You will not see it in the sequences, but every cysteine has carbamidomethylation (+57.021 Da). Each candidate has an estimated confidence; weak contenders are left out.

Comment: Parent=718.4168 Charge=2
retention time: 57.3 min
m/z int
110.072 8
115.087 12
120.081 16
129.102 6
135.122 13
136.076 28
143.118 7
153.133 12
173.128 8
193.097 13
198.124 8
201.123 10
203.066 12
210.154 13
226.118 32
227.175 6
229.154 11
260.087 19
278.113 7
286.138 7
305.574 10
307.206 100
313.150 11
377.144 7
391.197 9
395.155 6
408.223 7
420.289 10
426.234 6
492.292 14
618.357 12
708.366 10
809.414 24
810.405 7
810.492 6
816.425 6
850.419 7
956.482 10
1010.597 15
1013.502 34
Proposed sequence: LSPQSIYNLLPGK[Label:13C(6)] - 99%
Precursor mass error: +0.9 ppm; Matched intensity: 55%; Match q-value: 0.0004; Protein match: Pregnancy zone protein (Pzp, Q61838); Protein's organism: Mus musculus; Precursor neutral mass: 1434.819 Da; Residues the ladder does not order: L1-S2, P3-Q4, S5-L9
Fragment matches:
135.12,y1-H2O
136.08,imm Y
153.13,y1
173.13,a2
198.12,internal PQ-CO
201.12,b2
210.15,y2
226.12,internal PQ
227.18,internal LL
278.11,internal YN
307.21,y3
313.15,internal SPQ
391.20,internal IYN
408.22,b4-H2O
420.29,y4
426.23,b4
618.36,y11^2
1010.60,y9

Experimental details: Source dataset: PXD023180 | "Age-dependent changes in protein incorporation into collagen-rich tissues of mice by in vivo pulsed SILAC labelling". Organism of origin: Mus musculus. Sample conditions: treatment: pulsed SILAC heavy lysine diet. The sample was digested using trypsin. Fragmentation was carried out by HCD.